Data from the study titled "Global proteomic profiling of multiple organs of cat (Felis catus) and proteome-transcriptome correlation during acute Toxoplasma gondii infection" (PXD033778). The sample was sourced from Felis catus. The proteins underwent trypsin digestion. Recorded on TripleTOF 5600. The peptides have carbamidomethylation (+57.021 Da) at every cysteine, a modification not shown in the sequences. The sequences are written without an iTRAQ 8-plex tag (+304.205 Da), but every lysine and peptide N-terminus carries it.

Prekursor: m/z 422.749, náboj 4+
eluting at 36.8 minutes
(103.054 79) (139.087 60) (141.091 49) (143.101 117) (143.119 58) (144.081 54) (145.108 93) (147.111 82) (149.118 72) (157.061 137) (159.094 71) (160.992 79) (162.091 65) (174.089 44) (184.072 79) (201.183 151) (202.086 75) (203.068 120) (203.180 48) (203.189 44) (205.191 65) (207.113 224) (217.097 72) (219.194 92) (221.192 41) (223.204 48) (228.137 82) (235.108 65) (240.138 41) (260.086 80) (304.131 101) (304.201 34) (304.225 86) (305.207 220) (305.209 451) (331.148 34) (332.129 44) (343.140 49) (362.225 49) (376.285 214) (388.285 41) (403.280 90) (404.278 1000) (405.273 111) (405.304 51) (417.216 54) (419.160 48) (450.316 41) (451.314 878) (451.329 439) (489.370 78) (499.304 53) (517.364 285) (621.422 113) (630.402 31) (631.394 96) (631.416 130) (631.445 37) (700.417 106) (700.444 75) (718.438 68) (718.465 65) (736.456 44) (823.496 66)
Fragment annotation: 451.31 -> y(1) | 621.42 -> y(3) | 736.46 -> y(4) | 823.50 -> y(5) | 404.28 -> b(1) | 517.36 -> b(2) | 631.42 -> b(3) | 718.44 -> b(4) | 700.42 -> b(4)-H2O | 376.29 -> a(1) | 489.37 -> a(2) | 260.09 -> SDG internal | 305.21 -> cleaved tag
Match: VLNSFSDGLK
How sure: 99%
PTMs: only the fixed ones | Chemical formula: C62[13C]14H126N18[15N]2O22 | Monoisotopic mass: 1686.9766 Da | Explained intensity: 46% | Cleavages seen: 8 of 9 | Precursor neutral mass: 1686.967 Da | Order not shown by the fragments: G8-L9